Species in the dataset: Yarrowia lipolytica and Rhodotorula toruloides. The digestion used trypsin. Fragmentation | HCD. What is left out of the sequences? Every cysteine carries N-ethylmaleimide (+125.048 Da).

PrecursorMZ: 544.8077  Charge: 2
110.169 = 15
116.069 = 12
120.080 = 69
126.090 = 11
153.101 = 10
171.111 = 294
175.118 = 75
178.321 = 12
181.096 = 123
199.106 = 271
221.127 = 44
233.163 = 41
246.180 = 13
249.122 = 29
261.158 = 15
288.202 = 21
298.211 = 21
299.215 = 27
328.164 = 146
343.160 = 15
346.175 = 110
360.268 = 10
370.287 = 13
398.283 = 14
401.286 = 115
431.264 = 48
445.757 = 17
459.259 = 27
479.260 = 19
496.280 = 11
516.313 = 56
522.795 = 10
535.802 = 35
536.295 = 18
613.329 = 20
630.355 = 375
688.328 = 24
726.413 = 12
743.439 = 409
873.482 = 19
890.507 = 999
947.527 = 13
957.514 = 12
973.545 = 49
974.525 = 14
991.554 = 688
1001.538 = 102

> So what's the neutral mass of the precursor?
1087.601 Da, i.e. (m/z − 1.00728) × 2.

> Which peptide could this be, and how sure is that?
1. PTFINDLLR, 99%

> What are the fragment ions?
175.12 (y1+), 288.20 (y2+), 401.29 (y3+), 516.31 (y4+), 630.36 (y5+), 743.44 (y6+), 890.51 (y7+), 445.76 (y7++), 991.55 (y8+), 496.28 (y8++), 199.11 (b2+), 346.18 (b3+), 459.26 (b4+), 688.33 (b6+), 613.33 (y5-NH3+), 726.41 (y6-NH3+), 873.48 (y7-NH3+), 973.55 (y8-H2O+), 974.53 (y8-NH3+), 181.10 (b2-H2O+), 328.16 (b3-H2O+), 171.11 (a2+), 431.26 (a4+), 535.80 (prec-H2O++), 536.30 (prec-NH3++), 221.13 (int TF-CO), 233.16 (int FI-CO), 249.12 (int TF), 261.16 (int FI), 343.16 (int IND), 120.08 (imm F)

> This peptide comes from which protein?
BY PROTMAP: gi|472587117|gb|EMS24616.1| protein CWC15 [Rhodosporidium toruloides NP11] gi|647394697|emb|CDR35930.1| RHTO0S01e10396g1_1 [Rhodosporidium toruloides] (FGENESH: predicted gene_2.427, A0A0K3C9S2, Rhodotorula toruloides), residues 250 to 258.